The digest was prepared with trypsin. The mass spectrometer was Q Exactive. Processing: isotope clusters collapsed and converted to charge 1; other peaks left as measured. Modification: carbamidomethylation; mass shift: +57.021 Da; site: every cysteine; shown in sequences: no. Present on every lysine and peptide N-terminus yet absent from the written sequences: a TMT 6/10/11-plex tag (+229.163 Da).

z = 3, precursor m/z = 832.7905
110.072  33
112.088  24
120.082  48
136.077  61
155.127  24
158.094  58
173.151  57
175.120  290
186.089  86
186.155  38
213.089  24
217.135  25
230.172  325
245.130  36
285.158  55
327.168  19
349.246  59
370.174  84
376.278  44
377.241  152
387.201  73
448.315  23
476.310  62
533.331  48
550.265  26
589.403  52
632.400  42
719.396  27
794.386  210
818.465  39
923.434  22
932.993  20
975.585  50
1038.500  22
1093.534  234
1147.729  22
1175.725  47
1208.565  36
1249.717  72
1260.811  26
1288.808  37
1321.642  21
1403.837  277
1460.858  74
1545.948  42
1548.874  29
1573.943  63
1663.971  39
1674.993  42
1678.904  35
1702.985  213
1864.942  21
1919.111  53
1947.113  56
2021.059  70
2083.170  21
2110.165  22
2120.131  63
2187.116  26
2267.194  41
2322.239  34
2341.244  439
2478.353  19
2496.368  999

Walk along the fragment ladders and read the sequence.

With m/z 832.7905 and charge 3+, the precursor has a neutral mass of 2495.350 Da.

We read the y series from the C-terminus, starting from water plus a proton (19.018):
y1 175.120: +156.102 = R
y3 387.201: +212.081 = a gap, perhaps D + P
y4 550.265: +163.064 = Y
y6 794.386: +244.121 = a gap, perhaps F + P, or L/I + M
y7 923.434: +129.048 = E
y9 1093.534: +170.100 = a gap, perhaps A + V, or G + L/I
y10 1208.565: +115.031 = D
y11 1321.642: +113.077 = L/I
y12 1678.904: +357.262 = K(+229.16)
y 2021.059: +342.155 = a stretch of undetermined residues
y 2120.131: +99.072 = V
Last y -> MH+ (whole peptide): 376.23 = F with the terminal +229.16

b ladder from the N-terminus, baseline proton = 1.007:
b1 377.241: +376.234 = F with the terminal +229.16
b2 476.310: +99.069 = V
b3 533.331: +57.021 = G
b4 632.400: +99.069 = V
b 818.465: +186.065 = a gap, perhaps W, or A + D, or E + G
b 1175.725: +357.260 = K(+229.16)
b 1288.808: +113.083 = L/I
b 1403.837: +115.029 = D
b 1460.858: +57.021 = G
b 1573.943: +113.085 = L/I
b 1702.985: +129.042 = E
b 1947.113: +244.128 = a gap, perhaps F + P, or L/I + M
b 2110.165: +163.052 = Y
b 2322.239: +212.074 = a gap, perhaps D + P
Last b -> MH+ - H2O (whole peptide): 156.11 = R

From these steps alone: FVGV<gap 186.065>KLDGLE<gap 244.128>Y<gap 212.074>R. Leu and Ile weigh the same, so both are written L.

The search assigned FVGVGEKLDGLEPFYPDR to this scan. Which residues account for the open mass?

The gap of 186.065 is GE, calculated 186.064.
The gap of 244.128 is PF, calculated 244.121.
The gap of 212.074 is PD, calculated 212.080.
Peptide mass: 2495.347 Da (calculated).

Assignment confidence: 99%
Fragment annotation: [(2496.37, "prec"), (230.17, "intact tag"), (175.12, "y1"), (1403.84, "b9"), (1093.53, "y9"), (1702.99, "b12"), (794.39, "y6"), (377.24, "b1"), (370.17, "y3-NH3"), (1460.86, "b10"), (387.20, "y3"), (2021.06, "y16"), (1573.94, "b11"), (2120.13, "y17"), (476.31, "b2"), (136.08, "imm. Y"), (349.25, "a1"), (158.09, "y1-NH3"), (1947.11, "b14"), (1919.11, "a14"), (120.08, "imm. F"), (533.33, "b3"), (1175.73, "b7"), (1545.95, "a11"), (632.40, "b4"), (1674.99, "a12"), (818.47, "b6"), (1288.81, "b8"), (1208.57, "y10"), (245.13, "int. PF"), (1678.90, "y12"), (2322.24, "b17"), (550.27, "y4"), (1260.81, "a8"), (217.14, "int. PF-CO"), (112.09, "imm. R-NH3"), (213.09, "int. PD"), (448.32, "a2"), (2110.17, "b15"), (923.43, "y7"), (1147.73, "a7"), (1321.64, "y11"), (932.99, "y14^2+")]